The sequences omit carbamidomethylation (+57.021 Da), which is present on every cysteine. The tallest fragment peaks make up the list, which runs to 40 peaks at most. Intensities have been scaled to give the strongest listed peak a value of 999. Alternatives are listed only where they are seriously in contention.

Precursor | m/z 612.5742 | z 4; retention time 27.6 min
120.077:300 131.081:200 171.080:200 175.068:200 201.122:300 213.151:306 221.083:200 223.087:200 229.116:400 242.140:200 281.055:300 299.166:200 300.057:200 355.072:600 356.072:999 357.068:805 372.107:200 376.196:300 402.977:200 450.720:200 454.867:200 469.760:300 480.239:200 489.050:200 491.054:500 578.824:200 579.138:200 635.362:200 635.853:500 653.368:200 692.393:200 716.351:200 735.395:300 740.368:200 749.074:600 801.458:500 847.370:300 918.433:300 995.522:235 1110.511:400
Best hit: SDTSVDKNAFIIFAHGSLIQQR [0.90]
Mass error: +2.9 ppm | Cleavages seen: 8 of 21 | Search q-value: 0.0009 | Measured neutral mass: 2446.268 Da
Assigned peaks:
120.077 300 ?
131.081 200 ?
171.080 200 ?
175.068 200 ?
201.122 300 ?
213.151 306 ?
221.083 200 ?
223.087 200 ?
229.116 400 ?
242.140 200 ?
281.055 300 ?
299.166 200 ?
300.057 200 ?
355.072 600 ?
356.072 999 ?
357.068 805 ?
372.107 200 ?
376.196 300 ?
402.977 200 ?
450.720 200 ?
454.867 200 ?
469.760 300 y8++
480.239 200 ?
489.050 200 ?
491.054 500 ?
578.824 200 y10++
579.138 200 ?
635.362 200 y11++
635.853 500 ?
653.368 200 y17+++
692.393 200 ?
716.351 200 ?
735.395 300 ?
740.368 200 ?
749.074 600 y20+++
801.458 500 y7+
847.370 300 b8+
918.433 300 b9+
995.522 235 ?
1110.511 400 ?

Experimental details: Sample details: organism: Schwanniomyces etchellsii; strain: CECT 11406; material: yeast cells. Protease: trypsin. Instrument used: TripleTOF 6600+.